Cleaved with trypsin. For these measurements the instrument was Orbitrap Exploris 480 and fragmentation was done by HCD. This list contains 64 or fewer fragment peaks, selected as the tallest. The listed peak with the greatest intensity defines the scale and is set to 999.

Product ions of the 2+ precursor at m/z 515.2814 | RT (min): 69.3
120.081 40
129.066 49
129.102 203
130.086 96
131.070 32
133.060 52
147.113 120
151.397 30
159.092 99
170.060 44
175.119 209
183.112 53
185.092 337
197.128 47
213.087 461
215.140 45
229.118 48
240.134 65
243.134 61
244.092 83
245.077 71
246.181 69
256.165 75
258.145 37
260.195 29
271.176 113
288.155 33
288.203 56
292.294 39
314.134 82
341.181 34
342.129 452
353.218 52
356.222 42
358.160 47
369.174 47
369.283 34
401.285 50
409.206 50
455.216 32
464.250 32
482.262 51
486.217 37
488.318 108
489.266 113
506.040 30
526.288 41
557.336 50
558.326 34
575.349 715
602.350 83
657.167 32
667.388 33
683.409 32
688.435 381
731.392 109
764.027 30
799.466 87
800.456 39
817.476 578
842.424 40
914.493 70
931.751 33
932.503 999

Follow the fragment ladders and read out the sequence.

The precursor at m/z 515.2814 with charge 2+ has a neutral mass of 1028.548 Da.

Take water plus a proton (19.018) as the start and read the y series from the C-terminus:
y1 175.119: +156.101 = R
y2 288.203: +113.084 = L/I
y3 401.285: +113.082 = L/I
y4 488.318: +87.033 = S
y5 575.349: +87.031 = S
y6 688.435: +113.086 = L/I
y7 817.476: +129.041 = E
y8 932.503: +115.027 = D
Interval from the last y ion to the full peptide (MH+): 97.05 = P

Reading the b ions from the N-terminus, with a proton (1.007) as the start:
b2 213.087: +212.080 = a gap that could be D + P
b3 342.129: +129.042 = E
b4 455.216: +113.087 = L/I

The spectrum matches PDEISSIIR, whose calculated mass is 1028.550 Da. Note that the steps do not separate L from I.

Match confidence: 99%
Peak assignments: 175.119 (y1) | 185.092 (a2) | 213.087 (b2) | 215.140 (internal-EI-CO) | 243.134 (internal-EI) | 245.077 (internal-DE) | 271.176 (y2-NH3) | 288.155 (internal-ISS) | 288.203 (y2) | 314.134 (a3) | 342.129 (b3) | 358.160 (internal-DEI) | 401.285 (y3) | 455.216 (b4) | 488.318 (y4) | 557.336 (y5-H2O) | 558.326 (y5-NH3) | 575.349 (y5) | 688.435 (y6) | 799.466 (y7-H2O) | 800.456 (y7-NH3) | 817.476 (y7) | 914.493 (y8-H2O) | 932.503 (y8)